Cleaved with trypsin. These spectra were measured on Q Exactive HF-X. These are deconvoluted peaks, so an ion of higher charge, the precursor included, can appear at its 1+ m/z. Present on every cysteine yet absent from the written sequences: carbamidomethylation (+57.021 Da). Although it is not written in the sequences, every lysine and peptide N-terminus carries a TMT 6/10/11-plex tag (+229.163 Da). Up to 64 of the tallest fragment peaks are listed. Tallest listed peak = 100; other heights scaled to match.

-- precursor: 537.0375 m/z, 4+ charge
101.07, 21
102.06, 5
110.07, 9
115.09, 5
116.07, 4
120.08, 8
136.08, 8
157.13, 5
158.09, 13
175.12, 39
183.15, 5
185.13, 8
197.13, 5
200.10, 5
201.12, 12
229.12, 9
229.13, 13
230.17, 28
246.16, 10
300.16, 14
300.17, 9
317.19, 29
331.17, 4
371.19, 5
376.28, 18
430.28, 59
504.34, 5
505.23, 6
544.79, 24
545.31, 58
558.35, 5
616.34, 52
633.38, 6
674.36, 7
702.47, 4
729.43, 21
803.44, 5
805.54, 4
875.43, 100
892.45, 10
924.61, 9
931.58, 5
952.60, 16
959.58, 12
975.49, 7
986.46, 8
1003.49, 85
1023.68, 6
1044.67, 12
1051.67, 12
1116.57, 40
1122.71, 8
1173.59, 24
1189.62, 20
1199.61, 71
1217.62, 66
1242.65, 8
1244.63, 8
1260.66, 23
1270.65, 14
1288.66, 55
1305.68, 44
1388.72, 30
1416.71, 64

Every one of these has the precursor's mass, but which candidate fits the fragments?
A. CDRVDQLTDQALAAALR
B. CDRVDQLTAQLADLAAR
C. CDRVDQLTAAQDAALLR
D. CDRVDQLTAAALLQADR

Option B.

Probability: 0.99
Peak assignments: {"imm. Q": 101.07, "int(LA-CO)": 157.13, "y1-NH3": 158.09, "y1": 175.12, "int(LA)": 185.13, "int(AQ)": 200.10, "int(DL-CO)": 201.12, "int(DL)": 229.12, "y2-NH3": 229.13, "intact tag": 230.17, "y2": 246.16, "int(LAD)": 300.16, "y3-NH3": 300.17, "y3": 317.19, "b3^2+": 331.17, "int(ADLA)": 371.19, "y4": 430.28, "b2": 505.23, "y5": 545.31, "y6": 616.34, "y7": 729.43, "b5": 875.43, "a6": 975.49, "b6-NH3": 986.46, "b6": 1003.49, "b7": 1116.57, "a8": 1189.62, "b8-H2O": 1199.61, "b8": 1217.62, "a9": 1260.66, "b9-H2O": 1270.65, "b9": 1288.66, "a10": 1388.72, "b10": 1416.71}